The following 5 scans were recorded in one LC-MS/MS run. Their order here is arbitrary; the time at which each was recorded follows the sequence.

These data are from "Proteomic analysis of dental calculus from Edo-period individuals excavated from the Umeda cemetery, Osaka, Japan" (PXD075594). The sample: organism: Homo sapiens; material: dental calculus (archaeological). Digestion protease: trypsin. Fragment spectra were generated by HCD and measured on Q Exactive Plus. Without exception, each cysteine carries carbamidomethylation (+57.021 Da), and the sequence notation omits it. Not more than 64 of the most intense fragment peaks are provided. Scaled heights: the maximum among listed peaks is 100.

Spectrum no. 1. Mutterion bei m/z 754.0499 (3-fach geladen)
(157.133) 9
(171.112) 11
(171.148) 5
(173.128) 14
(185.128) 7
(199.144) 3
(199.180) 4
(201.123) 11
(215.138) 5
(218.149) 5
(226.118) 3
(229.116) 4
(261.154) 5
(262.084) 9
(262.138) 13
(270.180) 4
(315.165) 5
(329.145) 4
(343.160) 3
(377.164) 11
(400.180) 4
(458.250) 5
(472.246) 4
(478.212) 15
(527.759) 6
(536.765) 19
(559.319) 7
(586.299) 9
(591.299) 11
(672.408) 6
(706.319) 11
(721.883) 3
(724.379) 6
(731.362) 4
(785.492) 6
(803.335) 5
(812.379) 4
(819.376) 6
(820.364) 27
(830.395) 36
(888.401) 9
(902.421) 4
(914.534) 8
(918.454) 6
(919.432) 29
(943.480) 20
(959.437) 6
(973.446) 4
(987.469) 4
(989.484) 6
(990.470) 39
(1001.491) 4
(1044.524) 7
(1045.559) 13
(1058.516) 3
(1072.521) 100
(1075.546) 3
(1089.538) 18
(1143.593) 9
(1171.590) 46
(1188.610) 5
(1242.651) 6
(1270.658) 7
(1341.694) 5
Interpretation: ALTERGSDIEVVAVNDLTDN[Deamidated]K
Assignment confidence: 98%
Fragment annotation: 1072.521 b10; 1171.590 b11; 990.470 y9; 830.395 b8; 919.432 y8; 820.364 y7; 943.480 b9; 536.765 b10++; 1089.538 y10; 478.212 y4; 262.138 y2; 706.319 y6; 171.112 int VA; 201.123 int DI-CO; 591.299 y5; 377.164 y3; 1143.593 a11; 157.133 a2; 586.299 b11++; 185.128 b2; 1270.658 b12; 1044.524 a10; 527.759 b10-H2O++; 171.148 int VV-CO; 1188.610 y11; 1341.694 b13; 803.335 y7-NH3; 215.138 int LT; 229.116 int DI; 973.446 y9-NH3; 329.145 int VND; 270.180 int VVA; 472.246 b9++; 812.379 b8-H2O; 400.180 int AVND; 199.144 int VV; 343.160 int NDL
RT: 91.7 min

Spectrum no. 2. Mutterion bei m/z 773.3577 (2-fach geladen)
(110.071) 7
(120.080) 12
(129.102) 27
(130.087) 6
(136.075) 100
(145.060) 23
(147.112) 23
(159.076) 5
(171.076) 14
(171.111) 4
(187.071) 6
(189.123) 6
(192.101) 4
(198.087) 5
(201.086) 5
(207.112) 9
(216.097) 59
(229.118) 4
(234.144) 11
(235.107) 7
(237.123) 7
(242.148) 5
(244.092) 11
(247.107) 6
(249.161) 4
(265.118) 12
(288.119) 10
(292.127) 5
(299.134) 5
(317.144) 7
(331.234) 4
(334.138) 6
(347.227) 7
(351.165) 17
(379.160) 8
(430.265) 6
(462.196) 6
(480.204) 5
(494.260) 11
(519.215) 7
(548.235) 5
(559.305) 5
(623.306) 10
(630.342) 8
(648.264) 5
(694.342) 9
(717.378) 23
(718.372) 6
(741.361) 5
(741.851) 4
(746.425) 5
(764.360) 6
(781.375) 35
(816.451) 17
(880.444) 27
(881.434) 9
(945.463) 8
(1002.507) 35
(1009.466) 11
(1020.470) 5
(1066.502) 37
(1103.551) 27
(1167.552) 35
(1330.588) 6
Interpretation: SGAYTGEVSAEM[Oxidation]LSK
Assignment confidence: 99%
Fragment annotation: 136.075 immonium Y; 216.097 b3; 1066.502 y10; 781.375 y7; 1167.552 y11; 1002.507 y10-CH4SO; 129.102 y1-H2O; 880.444 y8; 1103.551 y11-CH4SO; 145.060 b2; 717.378 y7-CH4SO; 147.112 y1; 351.165 a4; 265.118 int YT; 494.260 y4; 234.144 y2; 623.306 y5; 288.119 int TGE; 207.112 int AY-CO; 694.342 y6; 379.160 b4; 630.342 y6-CH4SO; 237.123 int YT-CO; 347.227 y3; 519.215 b6-H2O; 235.107 int AY; 462.196 b5-H2O; 430.265 y4-CH4SO; 247.107 int YT-H2O; 130.087 y1-NH3; 187.071 int GE; 159.076 int TG; 480.204 b5; 648.264 b7-H2O; 741.361 p-CH4SO++; 292.127 int GAY; 198.087 b3-H2O; 559.305 y5-CH4SO; 201.086 int AE; 229.118 int EV
RT: 50.5 min

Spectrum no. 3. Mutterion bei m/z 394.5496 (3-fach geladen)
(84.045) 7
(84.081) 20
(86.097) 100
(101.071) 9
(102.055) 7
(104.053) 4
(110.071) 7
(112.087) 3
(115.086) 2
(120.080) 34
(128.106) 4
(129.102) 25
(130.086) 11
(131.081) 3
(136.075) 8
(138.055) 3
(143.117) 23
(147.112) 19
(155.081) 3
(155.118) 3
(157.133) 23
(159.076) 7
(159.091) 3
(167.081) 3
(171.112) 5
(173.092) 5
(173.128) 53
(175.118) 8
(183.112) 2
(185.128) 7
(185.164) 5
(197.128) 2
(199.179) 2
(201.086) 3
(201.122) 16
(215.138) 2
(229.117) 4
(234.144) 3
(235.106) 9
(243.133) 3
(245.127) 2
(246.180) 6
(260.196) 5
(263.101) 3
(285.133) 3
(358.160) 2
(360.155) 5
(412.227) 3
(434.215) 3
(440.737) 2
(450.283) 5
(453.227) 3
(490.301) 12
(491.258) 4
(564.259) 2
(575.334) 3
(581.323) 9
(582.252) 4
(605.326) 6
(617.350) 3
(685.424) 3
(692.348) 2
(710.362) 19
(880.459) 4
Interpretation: TVTGIEMFRK
Assignment confidence: 99%
Fragment annotation: 86.097 immonium L/I; 173.128 a2; 120.080 immonium F; 129.102 y1-H2O; 143.117 int GI-CO; 84.081 immonium K-NH3; 147.112 y1; 710.362 y5; 201.122 b2; 130.086 y1-NH3; 581.323 y4; 102.055 immonium E; 84.045 immonium E-H2O; 159.076 int TG; 171.112 int GI; 450.283 y3; 491.258 y8++; 880.459 y7; 104.053 immonium M; 243.133 int IE; 112.087 immonium R-NH3; 131.081 int TG-CO; 412.227 y6++; 440.737 y7++; 692.348 y5-H2O; 183.112 b2-H2O; 564.259 int EMFR; 215.138 int IE-CO
RT: 60.9 min

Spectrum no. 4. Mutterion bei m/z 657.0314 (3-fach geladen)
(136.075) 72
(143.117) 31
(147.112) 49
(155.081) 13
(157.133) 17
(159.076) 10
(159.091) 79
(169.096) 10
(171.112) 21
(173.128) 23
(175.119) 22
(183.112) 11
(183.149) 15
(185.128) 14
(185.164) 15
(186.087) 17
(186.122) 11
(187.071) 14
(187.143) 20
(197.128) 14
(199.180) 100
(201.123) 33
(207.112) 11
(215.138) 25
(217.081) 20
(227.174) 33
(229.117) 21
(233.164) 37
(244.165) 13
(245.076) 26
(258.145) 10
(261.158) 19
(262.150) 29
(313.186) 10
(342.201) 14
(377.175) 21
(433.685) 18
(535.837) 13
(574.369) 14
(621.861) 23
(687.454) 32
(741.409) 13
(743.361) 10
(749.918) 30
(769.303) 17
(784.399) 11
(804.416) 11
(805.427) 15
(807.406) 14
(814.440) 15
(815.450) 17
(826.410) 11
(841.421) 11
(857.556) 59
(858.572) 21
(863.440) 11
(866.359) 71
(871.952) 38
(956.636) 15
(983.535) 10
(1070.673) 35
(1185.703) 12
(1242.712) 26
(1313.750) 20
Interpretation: LLDQ[Deamidated]GQAGDNVGILLRGTK
Assignment confidence: 95%
Fragment annotation: 199.180 a2; 857.556 y8; 147.112 y1; 871.952 y17++; 1070.673 y10; 227.174 b2; 687.454 y6; 749.918 y15++; 1242.712 y12; 621.861 y12++; 1313.750 y13; 805.427 y16-H2O++; 814.440 y16++; 342.201 b3; 574.369 y5; 741.409 y15-NH3++; 535.837 y10++; 1185.703 y11; 863.440 y17-NH3++
RT: 91.7 min

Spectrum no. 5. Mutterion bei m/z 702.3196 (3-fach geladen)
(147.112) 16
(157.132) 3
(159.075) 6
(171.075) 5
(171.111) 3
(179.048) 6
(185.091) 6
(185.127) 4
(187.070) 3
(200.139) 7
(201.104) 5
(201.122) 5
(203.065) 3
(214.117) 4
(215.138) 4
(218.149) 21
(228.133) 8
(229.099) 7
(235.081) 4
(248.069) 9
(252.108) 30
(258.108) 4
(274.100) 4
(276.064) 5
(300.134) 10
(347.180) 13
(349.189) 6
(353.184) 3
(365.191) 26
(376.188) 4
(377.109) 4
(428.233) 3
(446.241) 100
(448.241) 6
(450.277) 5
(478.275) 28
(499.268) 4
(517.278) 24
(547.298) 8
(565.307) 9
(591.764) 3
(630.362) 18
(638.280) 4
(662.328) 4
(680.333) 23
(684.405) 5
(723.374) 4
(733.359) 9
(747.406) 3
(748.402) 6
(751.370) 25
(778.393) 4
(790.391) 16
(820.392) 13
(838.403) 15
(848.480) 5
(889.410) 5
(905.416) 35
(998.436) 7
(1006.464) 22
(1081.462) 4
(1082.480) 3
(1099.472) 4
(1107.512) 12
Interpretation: HNIISN[Deamidated]ASCTTN[Deamidated]CLAPMAK
Assignment confidence: 99%
Fragment annotation: 446.241 y4; 905.416 y8; 252.108 b2; 478.275 b4; 365.191 b3; 751.370 b7; 517.278 y5; 680.333 b6; 1006.464 y9; 218.149 y2; 630.362 y6; 790.391 y7; 147.112 y1; 838.403 b8; 347.180 b3-H2O; 820.392 b8-H2O; 1107.512 y10; 300.134 int APM; 248.069 int SC; 565.307 b5; 733.359 b7-H2O; 547.298 b5-H2O; 228.133 int NI; 229.099 int PM; 200.139 y2-H2O; 998.436 b9; 349.189 y3; 159.075 int AS; 276.064 int N[Deamidated]C; 201.122 y2-NH3; 201.104 int PM-CO; 450.277 a4; 1081.462 b10-H2O; 377.109 int TN[Deamidated]C; 376.188 b7++; 723.374 a7; 1099.472 b10; 662.328 b6-H2O; 274.100 int SN[Deamidated]A; 235.081 b2-NH3; 185.127 int LA; 187.070 int N[Deamidated]A; 428.233 y4-H2O; 157.132 int LA-CO; 203.065 int SN[Deamidated]; 591.764 b11-H2O++
RT: 72.4 min